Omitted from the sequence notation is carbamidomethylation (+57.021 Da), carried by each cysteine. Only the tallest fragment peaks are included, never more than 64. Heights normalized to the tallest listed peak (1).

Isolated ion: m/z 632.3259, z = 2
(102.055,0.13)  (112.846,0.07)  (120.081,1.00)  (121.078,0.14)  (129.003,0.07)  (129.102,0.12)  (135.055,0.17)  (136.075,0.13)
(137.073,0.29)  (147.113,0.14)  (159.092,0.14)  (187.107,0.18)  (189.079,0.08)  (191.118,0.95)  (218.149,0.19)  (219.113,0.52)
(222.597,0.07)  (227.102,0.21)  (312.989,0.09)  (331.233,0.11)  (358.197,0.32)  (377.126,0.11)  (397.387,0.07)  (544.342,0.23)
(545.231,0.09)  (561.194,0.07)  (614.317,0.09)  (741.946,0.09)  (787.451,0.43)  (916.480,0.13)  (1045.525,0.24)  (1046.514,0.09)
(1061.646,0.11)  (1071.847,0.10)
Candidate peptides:
1) AFEEGWGGVIAK (prob. 99%)
Chemical formula: C59H86N14O17 | Mass error: +6.1 ppm | Protein match: dihydropyrimidine dehydrogenase (NADP(+)) (LOC112275905, A0A2K1IJ87) | Residues: 83-94 | Residues whose order the peaks leave open: A1-F2, G5-W6, G7-V9
Annotated peaks: 102.055: immonium E; 120.081: immonium F; 129.102: y1-H2O; 147.113: y1; 159.092: immonium W; 191.118: a2; 218.149: y2; 219.113: b2; 331.233: y3; 544.342: y6; 787.451: y8; 916.480: y9; 1045.525: y10

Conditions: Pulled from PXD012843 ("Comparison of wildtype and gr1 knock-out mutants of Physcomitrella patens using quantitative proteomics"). The sample material stems from Physcomitrium patens. Sample conditions: material: protonema; treatment: low light; mixed genotypes: wild type background (plastid roGFP2 sensor line) and gr1 knockout. Proteins were digested with trypsin. Peptides were fragmented with HCD and the spectra were recorded on Q Exactive.